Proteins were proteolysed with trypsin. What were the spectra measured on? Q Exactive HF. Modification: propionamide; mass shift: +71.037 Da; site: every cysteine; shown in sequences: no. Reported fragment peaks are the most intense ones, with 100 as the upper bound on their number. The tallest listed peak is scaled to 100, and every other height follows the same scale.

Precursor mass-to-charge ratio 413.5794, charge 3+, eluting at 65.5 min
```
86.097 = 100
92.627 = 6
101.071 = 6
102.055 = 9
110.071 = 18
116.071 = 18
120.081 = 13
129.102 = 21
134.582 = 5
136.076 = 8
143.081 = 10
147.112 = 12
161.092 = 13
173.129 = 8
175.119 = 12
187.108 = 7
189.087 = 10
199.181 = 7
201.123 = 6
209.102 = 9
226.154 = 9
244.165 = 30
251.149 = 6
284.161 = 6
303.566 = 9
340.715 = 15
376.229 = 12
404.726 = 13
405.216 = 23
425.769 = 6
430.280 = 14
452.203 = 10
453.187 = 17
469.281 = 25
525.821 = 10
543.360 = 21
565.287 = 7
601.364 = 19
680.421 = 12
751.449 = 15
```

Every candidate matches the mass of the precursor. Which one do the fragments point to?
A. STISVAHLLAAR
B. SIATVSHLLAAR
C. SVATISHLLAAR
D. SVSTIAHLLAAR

Answer: A, STISVAHLLAAR. Matched b and y ions stand at 11 for A, 6 for B, 6 for C and 8 for D.

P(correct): 99%
Peak identities:
86.10 → immonium L/I
110.07 → immonium H
143.08 → internal AA
161.09 → a2
173.13 → internal IS-CO
175.12 → y1
187.11 → internal SV
189.09 → b2
201.12 → internal IS
209.10 → internal AH
251.15 → internal HL
284.16 → b3-H2O
340.72 → y6 2+
376.23 → y7 2+
425.77 → y8 2+
430.28 → y4
469.28 → y9 2+
525.82 → y10 2+
543.36 → y5
680.42 → y6
751.45 → y7